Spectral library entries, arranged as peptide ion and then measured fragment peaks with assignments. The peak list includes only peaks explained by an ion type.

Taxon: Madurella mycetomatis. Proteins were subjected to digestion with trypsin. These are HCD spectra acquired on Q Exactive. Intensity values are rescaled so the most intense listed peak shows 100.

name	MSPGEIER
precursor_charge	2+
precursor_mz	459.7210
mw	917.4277
MZ	I(rel)	annotation
155.082	9	internal PG
158.092	4	y(1)-NH3
175.119	27	y(1)
187.072	3	internal GE
191.085	22	a(2)
215.139	3	internal EI-CO
219.080	5	b(2)
243.134	4	internal EI
284.125	14	internal PGE
287.135	4	y(2)-NH3
300.156	3	internal GEI
304.163	5	y(2)
350.685	22	y(6)^2
397.208	5	internal PGEI
400.219	3	y(3)-NH3
417.246	17	y(3)
526.251	2	internal PGEIE
528.275	3	y(4)-H2O
546.289	14	y(4)
585.298	2	y(5)-H2O
586.289	2	y(5)-NH3
603.310	100	y(5)
683.340	5	y(6)-NH3
700.362	56	y(6)
787.395	12	y(7)
P(correct): 0.99

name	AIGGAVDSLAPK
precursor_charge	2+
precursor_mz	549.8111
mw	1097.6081
MZ	I(rel)	annotation
147.112	10	y(1)
157.134	100	a(2)
185.128	13	b(2)
186.088	14	internal GGA
226.154	11	y(2)-H2O
244.165	43	y(2)
315.202	22	y(3)
515.321	8	y(5)
630.344	10	y(6)
671.336	7	b(8)
857.473	7	y(9)
914.489	33	y(10)
P(correct): 0.99

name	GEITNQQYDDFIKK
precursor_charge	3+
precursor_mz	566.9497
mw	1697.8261
MZ	I(rel)	annotation
147.113	27	y(1)
159.077	100	a(2)
187.071	78	b(2)
257.197	16	y(2)-H2O
275.208	74	y(2)
344.156	20	internal TNQ
378.129	30	internal DDF
388.293	18	y(3)
394.125	41	internal YDD
535.360	28	y(4)
541.190	18	internal YDDF
584.289	17	y(9)-NH3^2
650.389	31	y(5)
765.417	46	y(6)
928.477	57	y(7)
1039.519	26	y(8)-NH3
1056.535	18	y(8)
1057.543	19	y(8) isotope
1167.575	20	y(9)-NH3
P(correct): 0.99